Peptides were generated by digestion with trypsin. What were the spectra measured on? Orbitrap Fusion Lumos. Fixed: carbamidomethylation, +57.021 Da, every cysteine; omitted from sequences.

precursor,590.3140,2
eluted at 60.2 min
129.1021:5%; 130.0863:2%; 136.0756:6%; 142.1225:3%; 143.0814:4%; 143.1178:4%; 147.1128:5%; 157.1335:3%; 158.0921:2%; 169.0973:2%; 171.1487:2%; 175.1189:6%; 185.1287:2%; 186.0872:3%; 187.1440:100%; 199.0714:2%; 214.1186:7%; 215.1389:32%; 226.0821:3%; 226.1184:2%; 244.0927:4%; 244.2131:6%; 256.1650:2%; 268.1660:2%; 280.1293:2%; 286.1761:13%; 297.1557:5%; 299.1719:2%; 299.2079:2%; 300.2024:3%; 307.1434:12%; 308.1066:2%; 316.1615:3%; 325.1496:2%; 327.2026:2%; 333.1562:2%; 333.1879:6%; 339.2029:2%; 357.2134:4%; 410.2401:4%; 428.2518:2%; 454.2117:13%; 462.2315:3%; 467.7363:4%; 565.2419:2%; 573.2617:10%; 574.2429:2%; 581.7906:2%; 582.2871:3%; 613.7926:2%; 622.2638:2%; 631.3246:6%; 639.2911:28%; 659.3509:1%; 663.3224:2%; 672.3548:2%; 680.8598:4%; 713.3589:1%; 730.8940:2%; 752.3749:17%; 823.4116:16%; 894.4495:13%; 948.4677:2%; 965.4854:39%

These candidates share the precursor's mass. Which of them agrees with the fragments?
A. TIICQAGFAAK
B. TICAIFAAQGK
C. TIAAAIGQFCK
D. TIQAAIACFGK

Pick C, TIAAAIGQFCK.

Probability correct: 99%
Annotated peaks:
147.11 y1 +K
307.14 y2 +C
454.21 y3 +F
639.29 y5 +GQ
752.37 y6 +I
823.41 y7 +A
894.45 y8 +A
965.49 y9 +A
215.14 b2 +TI
286.18 b3 +A
357.21 b4 +A
428.25 b5 +A
129.10 y1-18
130.09 y1-17
565.24 y4-17
622.26 y5-17
948.47 y9-17
268.17 b3-18
339.20 b4-18
410.24 b5-18
187.14 a2
143.08 internal-AA
157.13 internal-IA-28
158.09 internal-GQ-28
185.13 internal-IA
186.09 internal-GQ
214.12 internal-AAA
256.17 internal-IAA
299.17 internal-IGQ
308.11 internal-FC
327.20 internal-IAAA
333.16 internal-GQF